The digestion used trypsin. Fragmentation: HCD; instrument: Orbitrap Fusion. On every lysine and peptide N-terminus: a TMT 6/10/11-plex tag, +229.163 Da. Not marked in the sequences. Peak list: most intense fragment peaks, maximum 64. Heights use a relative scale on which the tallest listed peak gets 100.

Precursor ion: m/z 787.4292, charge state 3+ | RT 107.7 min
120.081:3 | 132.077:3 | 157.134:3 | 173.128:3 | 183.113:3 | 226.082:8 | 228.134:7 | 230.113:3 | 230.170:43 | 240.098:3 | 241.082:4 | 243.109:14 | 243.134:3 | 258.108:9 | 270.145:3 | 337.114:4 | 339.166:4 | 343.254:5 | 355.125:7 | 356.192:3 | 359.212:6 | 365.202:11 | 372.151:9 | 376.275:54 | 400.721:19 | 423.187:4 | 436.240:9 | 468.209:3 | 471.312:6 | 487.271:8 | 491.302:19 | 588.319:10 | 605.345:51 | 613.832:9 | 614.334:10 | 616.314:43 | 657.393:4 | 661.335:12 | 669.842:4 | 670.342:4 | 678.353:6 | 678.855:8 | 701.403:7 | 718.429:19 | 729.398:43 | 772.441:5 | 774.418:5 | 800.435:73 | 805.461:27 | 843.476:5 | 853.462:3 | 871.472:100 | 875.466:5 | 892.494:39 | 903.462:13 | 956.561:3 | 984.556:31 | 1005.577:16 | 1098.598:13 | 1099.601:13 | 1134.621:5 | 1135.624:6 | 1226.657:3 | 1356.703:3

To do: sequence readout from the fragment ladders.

A neutral mass of 2359.266 Da follows from the precursor at m/z 787.4292 with charge 3+.

y series | from C-terminus | start H2O + H+ (19.018):
y1 376.275: +357.257 = K(+229.16)
y2 491.302: +115.027 = D
y3 605.345: +114.043 = N
y4 718.429: +113.084 = L/I
y5 805.461: +87.032 = S
y6 892.494: +87.033 = S
y7 1005.577: +113.083 = L/I
y8 1134.621: +129.044 = E
Gap between the last y ion and the whole peptide (MH+): 1225.65 = a gap, left open

b series from the N-terminal end, starting value H+ (1.007):
b1 359.212: +358.205 = E with the terminal +229.16
b2 487.271: +128.059 = Q
b3 616.314: +129.043 = E
b4 729.398: +113.084 = L/I
b5 800.435: +71.037 = A
b6 871.472: +71.037 = A
b7 984.556: +113.084 = L/I
b8 1098.598: +114.042 = N
b9 1226.657: +128.059 = Q

The matching sequence is EQELAALNQELSSLNDK, which has a calculated mass of 2359.264 Da. The steps do not tell L from I, so the letters chosen there are not shown by the ladders.

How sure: 99%
Ions assigned: internal LN at 228.134, internal QE-CO at 230.113, cleaved tag at 230.170, internal QE-H2O at 240.098, internal NQ at 243.109, internal EL at 243.134, internal QE at 258.108, internal LNQ at 356.192, b1 at 359.212, internal NQE at 372.151, y1 at 376.275, b2 at 487.271, y2 at 491.302, a3 at 588.319, y3 at 605.345, b3 at 616.314, y4-NH3 at 701.403, y4 at 718.429, b4 at 729.398, a5 at 772.441, b5 at 800.435, y5 at 805.461, a6 at 843.476, b6-H2O at 853.462, b6 at 871.472, y6-NH3 at 875.466, y6 at 892.494, a7 at 956.561, b7 at 984.556, y7 at 1005.577, b8 at 1098.598, b8 iso1 at 1099.601, y8 at 1134.621, y8 iso1 at 1135.624, b9 at 1226.657